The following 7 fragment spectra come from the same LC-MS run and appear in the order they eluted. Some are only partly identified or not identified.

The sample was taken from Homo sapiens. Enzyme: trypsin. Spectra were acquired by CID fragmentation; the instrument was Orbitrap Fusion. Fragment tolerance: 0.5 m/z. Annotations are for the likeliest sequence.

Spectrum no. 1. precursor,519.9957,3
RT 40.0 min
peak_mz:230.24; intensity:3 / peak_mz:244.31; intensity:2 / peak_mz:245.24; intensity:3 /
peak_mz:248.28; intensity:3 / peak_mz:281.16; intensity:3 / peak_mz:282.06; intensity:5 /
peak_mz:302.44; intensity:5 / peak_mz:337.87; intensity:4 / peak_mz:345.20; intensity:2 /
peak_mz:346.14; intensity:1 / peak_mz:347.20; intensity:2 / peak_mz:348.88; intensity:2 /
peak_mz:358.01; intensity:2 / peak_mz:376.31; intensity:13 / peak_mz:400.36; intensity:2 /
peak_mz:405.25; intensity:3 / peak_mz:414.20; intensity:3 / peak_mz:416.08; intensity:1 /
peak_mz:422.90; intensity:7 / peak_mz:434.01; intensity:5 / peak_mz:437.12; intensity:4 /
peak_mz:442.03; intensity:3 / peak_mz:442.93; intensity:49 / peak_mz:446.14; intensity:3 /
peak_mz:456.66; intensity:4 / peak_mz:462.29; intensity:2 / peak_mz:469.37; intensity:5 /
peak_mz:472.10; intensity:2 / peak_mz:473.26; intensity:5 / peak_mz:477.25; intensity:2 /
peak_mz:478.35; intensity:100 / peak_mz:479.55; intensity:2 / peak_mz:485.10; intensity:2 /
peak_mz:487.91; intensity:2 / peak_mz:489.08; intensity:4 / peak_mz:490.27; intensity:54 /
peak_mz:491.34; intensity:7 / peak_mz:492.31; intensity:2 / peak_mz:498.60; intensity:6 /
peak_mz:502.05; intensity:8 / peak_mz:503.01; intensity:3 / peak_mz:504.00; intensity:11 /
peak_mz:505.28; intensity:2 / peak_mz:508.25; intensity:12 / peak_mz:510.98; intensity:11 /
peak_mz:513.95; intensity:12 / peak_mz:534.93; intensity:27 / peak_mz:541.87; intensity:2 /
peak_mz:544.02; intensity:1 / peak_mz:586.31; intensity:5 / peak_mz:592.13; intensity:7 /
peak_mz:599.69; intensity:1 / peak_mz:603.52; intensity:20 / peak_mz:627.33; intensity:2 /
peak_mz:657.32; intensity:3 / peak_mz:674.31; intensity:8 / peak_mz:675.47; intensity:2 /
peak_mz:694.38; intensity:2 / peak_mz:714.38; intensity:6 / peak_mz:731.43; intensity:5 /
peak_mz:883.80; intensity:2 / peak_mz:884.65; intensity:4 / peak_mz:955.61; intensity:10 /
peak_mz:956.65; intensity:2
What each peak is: 376.31 -> y1 +K(tmt); 603.52 -> y4 +GAV; 337.87 -> y5 2+ +A; 422.90 -> y6 2+ +K(ac); 714.38 -> b5; 884.65 -> b6 +K(ac); 442.93 -> b6 2+; 955.61 -> b7 +A; 478.35 -> b7 2+; 513.95 -> precursor-H2O 3+; 956.65 -> b7 13C
Putative IDs:
  (tmt)-QTAIAK(ac)AGAVK(tmt): 0.95

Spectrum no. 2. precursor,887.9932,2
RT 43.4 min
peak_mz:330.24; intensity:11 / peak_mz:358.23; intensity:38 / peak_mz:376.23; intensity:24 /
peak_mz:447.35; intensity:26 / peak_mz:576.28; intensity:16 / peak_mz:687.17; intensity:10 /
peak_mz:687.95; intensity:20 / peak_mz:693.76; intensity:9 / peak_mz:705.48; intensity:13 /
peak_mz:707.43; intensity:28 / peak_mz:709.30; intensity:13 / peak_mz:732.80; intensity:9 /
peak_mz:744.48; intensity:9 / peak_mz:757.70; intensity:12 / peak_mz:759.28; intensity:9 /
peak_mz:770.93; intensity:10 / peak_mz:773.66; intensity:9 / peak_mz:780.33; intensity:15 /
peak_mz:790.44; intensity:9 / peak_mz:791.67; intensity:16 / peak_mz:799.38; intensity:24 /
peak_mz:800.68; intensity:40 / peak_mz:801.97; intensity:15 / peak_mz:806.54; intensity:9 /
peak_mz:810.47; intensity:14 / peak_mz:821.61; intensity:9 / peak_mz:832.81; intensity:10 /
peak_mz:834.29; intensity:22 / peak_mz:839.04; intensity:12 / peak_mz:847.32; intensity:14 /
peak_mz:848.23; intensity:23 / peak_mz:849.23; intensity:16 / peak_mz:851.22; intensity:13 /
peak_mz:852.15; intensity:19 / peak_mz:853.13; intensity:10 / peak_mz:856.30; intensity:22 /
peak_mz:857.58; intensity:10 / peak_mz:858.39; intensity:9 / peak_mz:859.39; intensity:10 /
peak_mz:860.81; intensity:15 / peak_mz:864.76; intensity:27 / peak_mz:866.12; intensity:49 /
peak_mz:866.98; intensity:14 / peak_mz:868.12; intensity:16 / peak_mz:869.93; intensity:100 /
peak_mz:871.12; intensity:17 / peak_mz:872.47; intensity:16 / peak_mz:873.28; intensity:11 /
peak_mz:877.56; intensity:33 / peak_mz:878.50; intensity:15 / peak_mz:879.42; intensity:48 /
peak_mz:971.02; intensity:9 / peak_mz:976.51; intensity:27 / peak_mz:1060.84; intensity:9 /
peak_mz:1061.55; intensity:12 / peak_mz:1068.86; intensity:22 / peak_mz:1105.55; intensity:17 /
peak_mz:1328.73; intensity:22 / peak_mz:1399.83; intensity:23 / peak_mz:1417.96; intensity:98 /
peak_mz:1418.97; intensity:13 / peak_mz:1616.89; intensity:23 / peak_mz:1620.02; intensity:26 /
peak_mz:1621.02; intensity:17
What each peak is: 376.23 -> y1 +K(tmt); 447.35 -> y2 +A; 576.28 -> y3 +E; 707.43 -> y4 +M; 877.56 -> y5 +K(ac); 976.51 -> y6 +V; 1105.55 -> y7 +E; 1417.96 -> y10 +PSQ; 358.23 -> b1 +(tmt)-Q; 799.38 -> b5; 1328.73 -> b9; 1399.83 -> b10 +A; 330.24 -> a1; 879.42 -> precursor-H2O 2+; 878.50 -> y5 13C; 1418.97 -> y10 13C
Putative IDs:
  (tmt)-QPSQEVK(ac)MEAK(tmt): 0.99

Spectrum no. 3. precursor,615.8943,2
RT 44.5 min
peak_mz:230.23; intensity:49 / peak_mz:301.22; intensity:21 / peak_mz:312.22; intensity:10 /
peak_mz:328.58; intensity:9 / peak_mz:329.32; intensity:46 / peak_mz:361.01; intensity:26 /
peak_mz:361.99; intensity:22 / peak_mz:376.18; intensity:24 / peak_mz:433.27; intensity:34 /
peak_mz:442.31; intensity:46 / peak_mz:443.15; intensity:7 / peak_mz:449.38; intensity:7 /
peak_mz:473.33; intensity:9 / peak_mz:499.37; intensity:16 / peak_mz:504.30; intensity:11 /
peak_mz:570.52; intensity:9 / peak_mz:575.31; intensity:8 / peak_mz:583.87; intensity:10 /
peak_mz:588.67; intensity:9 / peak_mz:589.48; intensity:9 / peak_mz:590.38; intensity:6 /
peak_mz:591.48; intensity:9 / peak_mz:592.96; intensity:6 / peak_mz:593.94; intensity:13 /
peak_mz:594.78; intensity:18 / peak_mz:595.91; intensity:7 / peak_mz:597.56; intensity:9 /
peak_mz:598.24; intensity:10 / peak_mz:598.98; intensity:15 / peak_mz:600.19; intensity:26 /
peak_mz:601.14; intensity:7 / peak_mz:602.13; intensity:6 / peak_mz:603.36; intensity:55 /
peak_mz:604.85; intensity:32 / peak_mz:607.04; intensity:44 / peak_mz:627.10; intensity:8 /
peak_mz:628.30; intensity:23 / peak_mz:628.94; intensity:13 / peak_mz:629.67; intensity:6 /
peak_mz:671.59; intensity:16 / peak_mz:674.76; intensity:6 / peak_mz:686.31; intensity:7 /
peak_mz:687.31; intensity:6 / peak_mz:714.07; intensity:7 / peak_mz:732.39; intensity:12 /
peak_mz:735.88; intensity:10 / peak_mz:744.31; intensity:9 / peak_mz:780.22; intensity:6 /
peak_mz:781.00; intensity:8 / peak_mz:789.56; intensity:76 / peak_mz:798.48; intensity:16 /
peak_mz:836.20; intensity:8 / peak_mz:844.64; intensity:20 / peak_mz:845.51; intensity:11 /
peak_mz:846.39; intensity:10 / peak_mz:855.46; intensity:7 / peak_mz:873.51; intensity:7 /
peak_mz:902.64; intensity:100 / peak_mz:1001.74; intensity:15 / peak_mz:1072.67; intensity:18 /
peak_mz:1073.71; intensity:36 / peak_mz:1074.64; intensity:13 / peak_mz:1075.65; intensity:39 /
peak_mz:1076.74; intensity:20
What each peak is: 376.18 -> y1 +K(tmt); 433.27 -> y2 +G; 603.36 -> y3 +K(ac); 732.39 -> y4 +E; 789.56 -> y5 +G; 902.64 -> y6 +L; 329.32 -> b1 +(tmt)-V; 442.31 -> b2 +L; 499.37 -> b3 +G; 628.30 -> b4 +E; 798.48 -> b5 +K(ac); 855.46 -> b6 +G; 301.22 -> a1; 607.04 -> precursor-H2O 2+; 443.15 -> b2 13C
Putative IDs:
  (tmt)-VLGEK(ac)GK(tmt): 0.99

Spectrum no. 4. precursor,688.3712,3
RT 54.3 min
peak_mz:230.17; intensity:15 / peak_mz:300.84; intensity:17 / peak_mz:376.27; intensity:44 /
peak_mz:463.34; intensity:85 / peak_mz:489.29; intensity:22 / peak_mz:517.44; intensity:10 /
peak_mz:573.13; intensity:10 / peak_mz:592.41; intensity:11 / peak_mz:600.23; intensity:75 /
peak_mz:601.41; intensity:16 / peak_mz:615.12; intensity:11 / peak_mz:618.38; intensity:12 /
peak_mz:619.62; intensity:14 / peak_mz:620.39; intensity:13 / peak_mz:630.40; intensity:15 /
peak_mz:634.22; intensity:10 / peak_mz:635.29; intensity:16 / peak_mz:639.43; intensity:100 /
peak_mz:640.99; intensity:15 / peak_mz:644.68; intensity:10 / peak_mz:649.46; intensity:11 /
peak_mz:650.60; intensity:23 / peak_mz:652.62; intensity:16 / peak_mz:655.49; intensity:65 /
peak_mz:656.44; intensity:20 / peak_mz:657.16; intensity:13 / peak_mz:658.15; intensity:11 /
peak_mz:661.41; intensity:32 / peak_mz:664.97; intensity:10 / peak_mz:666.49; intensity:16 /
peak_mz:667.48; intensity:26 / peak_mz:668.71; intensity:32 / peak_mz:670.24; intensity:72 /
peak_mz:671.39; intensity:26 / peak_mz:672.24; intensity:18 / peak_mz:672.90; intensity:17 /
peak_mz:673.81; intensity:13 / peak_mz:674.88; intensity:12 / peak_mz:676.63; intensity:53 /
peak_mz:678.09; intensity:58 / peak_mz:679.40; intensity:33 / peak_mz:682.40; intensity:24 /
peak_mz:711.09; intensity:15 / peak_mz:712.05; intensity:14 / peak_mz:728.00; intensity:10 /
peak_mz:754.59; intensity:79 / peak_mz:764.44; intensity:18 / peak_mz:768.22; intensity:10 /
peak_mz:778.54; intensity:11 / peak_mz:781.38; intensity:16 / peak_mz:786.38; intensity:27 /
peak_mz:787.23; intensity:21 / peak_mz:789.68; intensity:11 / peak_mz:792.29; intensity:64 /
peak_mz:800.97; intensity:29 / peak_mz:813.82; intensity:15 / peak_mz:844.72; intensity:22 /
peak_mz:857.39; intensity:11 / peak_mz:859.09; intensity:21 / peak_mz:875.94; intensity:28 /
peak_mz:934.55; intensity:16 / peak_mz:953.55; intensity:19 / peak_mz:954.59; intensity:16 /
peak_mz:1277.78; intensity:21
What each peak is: 376.27 -> y1 +K(tmt); 463.34 -> y2 +S; 600.23 -> y3 +H; 300.84 -> y3 2+; 786.38 -> y4 +W; 857.39 -> y5 +A; 650.60 -> y9 2+; 635.29 -> b3 +(tmt)-LYE; 764.44 -> b4 +E; 934.55 -> b5 +K(ac); 1277.78 -> b9; 639.43 -> b9 2+; 800.97 -> b11 2+ +WH; 844.72 -> b12 2+ +S; 630.40 -> b9-H2O 2+; 682.40 -> precursor-H2O 3+; 601.41 -> y3 13C
Putative IDs:
  (tmt)-LYEEK(ac)TGNAWHSK(tmt): 0.99

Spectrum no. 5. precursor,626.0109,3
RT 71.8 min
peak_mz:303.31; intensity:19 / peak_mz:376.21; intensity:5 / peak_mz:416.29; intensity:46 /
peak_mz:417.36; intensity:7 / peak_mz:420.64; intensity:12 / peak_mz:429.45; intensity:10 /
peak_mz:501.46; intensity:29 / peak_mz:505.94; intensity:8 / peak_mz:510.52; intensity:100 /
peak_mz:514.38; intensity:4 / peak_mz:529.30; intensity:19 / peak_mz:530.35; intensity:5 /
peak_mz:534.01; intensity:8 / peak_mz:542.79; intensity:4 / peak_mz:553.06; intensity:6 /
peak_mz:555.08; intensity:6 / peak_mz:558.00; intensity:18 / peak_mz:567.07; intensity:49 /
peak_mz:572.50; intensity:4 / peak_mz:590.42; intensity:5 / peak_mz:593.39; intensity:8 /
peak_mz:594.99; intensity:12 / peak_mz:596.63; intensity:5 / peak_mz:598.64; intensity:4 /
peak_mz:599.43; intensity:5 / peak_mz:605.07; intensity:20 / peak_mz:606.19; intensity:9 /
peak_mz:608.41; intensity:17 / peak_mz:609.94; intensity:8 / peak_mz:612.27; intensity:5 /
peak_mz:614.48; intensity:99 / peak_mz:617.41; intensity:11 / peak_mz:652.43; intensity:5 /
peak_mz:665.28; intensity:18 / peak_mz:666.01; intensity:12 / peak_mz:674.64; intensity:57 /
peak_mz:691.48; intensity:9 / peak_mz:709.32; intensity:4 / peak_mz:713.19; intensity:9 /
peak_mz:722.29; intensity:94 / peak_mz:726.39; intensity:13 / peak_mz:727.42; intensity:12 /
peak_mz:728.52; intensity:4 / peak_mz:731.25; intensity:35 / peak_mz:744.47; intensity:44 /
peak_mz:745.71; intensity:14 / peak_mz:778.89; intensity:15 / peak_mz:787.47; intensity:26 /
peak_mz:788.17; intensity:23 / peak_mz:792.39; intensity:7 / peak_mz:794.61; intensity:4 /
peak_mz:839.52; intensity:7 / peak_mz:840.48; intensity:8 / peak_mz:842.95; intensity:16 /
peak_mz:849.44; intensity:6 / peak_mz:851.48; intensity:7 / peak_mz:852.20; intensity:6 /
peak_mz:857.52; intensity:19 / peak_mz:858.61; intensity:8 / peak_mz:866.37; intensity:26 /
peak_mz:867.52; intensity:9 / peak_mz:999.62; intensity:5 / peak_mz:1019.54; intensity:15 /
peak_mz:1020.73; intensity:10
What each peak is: 303.31 -> y2 +QR; 416.29 -> y3 +L; 529.30 -> y4 +L; 744.47 -> y6 +NT; 857.52 -> y7 +L; 429.45 -> y7 2+; 514.38 -> y8 2+ +K(ac); 542.79 -> y9 2+ +G; 593.39 -> y10 2+ +T; 691.48 -> b4; 792.39 -> b5 +T; 849.44 -> b6 +G; 1019.54 -> b7 +K(ac); 510.52 -> b7 2+; 567.07 -> b8 2+ +L; 674.64 -> b10 2+ +NT; 731.25 -> b11 2+ +L; 787.47 -> b12 2+ +L; 851.48 -> b13 2+ +Q; 839.52 -> y7-H2O; 840.48 -> y7-NH3; 558.00 -> b8-H2O 2+; 842.95 -> b13-NH3 2+ or b13-H2O 2+; 417.36 -> y3 13C; 530.35 -> y4 13C; 858.61 -> y7 13C; 1020.73 -> b7 13C
Putative IDs:
  (tmt)-QM(ox)ADTGK(ac)LNTLLQR: 0.99

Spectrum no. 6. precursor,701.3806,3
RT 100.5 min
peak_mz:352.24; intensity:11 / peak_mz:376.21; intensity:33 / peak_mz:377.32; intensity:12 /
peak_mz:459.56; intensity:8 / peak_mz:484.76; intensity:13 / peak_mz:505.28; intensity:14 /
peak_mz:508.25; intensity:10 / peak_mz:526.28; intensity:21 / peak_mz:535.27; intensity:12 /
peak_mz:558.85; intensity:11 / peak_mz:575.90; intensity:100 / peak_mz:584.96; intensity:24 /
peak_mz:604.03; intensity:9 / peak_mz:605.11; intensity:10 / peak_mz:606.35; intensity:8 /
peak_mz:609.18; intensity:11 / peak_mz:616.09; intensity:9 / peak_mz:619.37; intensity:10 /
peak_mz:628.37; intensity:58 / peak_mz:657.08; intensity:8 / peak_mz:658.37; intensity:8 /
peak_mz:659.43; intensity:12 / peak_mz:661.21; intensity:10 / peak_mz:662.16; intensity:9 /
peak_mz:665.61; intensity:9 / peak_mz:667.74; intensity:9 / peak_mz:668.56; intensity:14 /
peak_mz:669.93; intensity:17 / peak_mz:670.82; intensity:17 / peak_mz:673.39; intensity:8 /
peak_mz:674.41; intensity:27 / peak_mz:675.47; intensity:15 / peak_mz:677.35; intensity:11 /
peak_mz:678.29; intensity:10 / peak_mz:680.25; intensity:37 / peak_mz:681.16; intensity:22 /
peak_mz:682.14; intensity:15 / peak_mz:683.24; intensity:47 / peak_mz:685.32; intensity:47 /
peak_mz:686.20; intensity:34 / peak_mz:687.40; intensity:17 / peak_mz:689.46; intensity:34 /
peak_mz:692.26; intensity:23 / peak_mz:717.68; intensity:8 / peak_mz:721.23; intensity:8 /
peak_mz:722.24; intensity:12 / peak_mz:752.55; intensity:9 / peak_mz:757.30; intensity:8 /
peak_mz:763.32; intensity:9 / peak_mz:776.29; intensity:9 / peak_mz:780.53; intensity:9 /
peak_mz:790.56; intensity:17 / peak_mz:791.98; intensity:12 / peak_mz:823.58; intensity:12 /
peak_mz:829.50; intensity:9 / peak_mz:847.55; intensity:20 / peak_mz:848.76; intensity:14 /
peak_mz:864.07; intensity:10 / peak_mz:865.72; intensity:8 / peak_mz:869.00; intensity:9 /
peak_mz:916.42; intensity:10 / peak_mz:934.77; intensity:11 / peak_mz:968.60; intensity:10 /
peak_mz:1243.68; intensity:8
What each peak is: 376.21 -> y1 +K(tmt); 505.28 -> y2 +E; 847.55 -> y6; 722.24 -> b4; 968.60 -> b6 +FV; 535.27 -> b7 2+ +T; 584.96 -> b8 2+ +V; 628.37 -> b9 2+ +S; 657.08 -> b10 2+ +G; 864.07 -> b14 2+; 575.90 -> b8-H2O 2+; 790.56 -> y5 or b13-H2O 2+
Putative IDs:
  (tmt)-TLMM(ox)FVTVSGSPTEK(tmt): 0.50
  (tmt)-TLM(ox)MFVTVSGSPTEK(tmt): 0.45
The peaks do not settle the modification site.

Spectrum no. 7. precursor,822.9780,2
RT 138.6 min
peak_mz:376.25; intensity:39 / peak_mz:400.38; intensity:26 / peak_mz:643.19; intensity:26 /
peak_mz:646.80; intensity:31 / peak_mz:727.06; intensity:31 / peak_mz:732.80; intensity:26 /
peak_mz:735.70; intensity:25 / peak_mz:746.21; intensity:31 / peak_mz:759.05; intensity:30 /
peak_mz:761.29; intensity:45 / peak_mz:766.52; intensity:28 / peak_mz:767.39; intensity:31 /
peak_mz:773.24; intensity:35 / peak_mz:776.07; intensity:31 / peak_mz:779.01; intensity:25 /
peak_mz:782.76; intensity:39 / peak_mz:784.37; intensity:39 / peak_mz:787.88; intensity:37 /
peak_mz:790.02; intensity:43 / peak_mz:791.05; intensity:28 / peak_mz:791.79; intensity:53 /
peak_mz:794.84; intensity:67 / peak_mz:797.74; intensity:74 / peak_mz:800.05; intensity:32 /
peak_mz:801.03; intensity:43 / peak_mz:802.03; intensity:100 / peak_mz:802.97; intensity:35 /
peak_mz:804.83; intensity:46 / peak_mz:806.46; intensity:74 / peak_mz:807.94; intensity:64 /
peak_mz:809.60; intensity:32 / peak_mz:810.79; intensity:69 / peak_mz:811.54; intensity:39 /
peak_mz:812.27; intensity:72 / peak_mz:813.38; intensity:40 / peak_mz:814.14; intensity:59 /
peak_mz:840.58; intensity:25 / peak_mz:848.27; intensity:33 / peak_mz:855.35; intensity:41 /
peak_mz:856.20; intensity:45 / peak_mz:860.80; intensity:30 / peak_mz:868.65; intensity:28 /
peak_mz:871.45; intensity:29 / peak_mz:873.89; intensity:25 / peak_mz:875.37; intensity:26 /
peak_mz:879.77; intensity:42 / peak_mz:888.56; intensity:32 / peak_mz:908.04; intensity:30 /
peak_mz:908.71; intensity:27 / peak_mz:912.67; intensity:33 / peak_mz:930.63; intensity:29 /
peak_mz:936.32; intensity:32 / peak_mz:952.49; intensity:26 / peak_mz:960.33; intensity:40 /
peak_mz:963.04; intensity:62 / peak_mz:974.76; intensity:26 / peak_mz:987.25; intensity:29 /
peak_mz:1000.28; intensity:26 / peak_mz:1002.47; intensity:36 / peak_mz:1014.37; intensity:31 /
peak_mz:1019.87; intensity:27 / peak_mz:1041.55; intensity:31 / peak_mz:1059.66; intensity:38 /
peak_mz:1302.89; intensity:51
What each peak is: 1059.66 -> y10; 1302.89 -> y12 +GW; 400.38 -> b2 +(tmt)-LG; 871.45 -> b6; 1002.47 -> b7 +M; 814.14 -> precursor-H2O 2+
Putative IDs:
  (tmt)-LGWTALMVAAINR: 0.90